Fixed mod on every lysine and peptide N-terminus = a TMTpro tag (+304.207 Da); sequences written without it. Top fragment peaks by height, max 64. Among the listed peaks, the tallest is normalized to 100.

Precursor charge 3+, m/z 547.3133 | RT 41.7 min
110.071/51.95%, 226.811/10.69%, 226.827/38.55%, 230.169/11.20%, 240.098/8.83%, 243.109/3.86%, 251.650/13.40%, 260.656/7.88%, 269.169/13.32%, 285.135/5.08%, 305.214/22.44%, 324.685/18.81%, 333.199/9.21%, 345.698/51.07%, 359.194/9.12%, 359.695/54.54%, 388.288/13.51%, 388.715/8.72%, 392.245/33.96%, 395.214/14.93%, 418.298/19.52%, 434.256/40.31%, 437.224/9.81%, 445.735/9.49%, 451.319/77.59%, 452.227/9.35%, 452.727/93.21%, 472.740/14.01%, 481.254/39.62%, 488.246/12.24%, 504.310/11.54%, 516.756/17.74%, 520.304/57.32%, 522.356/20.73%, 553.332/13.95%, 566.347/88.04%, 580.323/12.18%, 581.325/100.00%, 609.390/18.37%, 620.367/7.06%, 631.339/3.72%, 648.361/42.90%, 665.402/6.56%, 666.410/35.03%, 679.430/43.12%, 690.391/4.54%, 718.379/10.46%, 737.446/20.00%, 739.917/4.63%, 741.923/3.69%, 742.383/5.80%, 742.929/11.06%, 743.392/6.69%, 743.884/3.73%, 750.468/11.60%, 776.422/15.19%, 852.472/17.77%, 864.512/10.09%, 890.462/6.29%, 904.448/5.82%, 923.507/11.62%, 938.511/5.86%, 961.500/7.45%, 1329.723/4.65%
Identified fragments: {"tag ion": 305.214, "b_1+": 392.245, "y_1+": 451.319, "b_2+": 520.304, "y_2+": 566.347, "a_3+": 620.367, "b_3-NH3+": 631.339, "b_3+": 648.361, "y_3+": 679.430, "y_4+": 750.468, "b_4+": 776.422, "y_5+": 864.512, "b_5+": 890.462, "b_6+": 961.500}
Best hit: SQQQNALDK
P(correct): 99%
Other candidates: none found
Monoisotopic mass: 1638.9186 Da
Mass error: -0.3 ppm
Explained intensity: 31%
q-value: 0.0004
From protein: TonB-like protein (Bd0180, Q6MRB1)
Measured neutral mass: 1638.918 Da
Likely interfering peptide: EFHADAGSAK (3+, m/z 547.63): y_2+ 522.356, b_2+ 581.325, y_3+ 609.390, y_4+ 666.410, b_3+ 718.379, y_5+ 737.446, y_6+ 852.472, b_5+ 904.448, y_7+ 923.507

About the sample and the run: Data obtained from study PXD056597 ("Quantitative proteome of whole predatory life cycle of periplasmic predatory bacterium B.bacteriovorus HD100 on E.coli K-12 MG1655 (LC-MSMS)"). Species sampled: Bdellovibrio bacteriovorus HD100. The sample: strain: HD100 and K-12 MG1655; material: cell pellet; genotype: wild type; medium: Ca/HEPES buffer. Proteolysis was carried out with trypsin. The instrument was Orbitrap Fusion Lumos.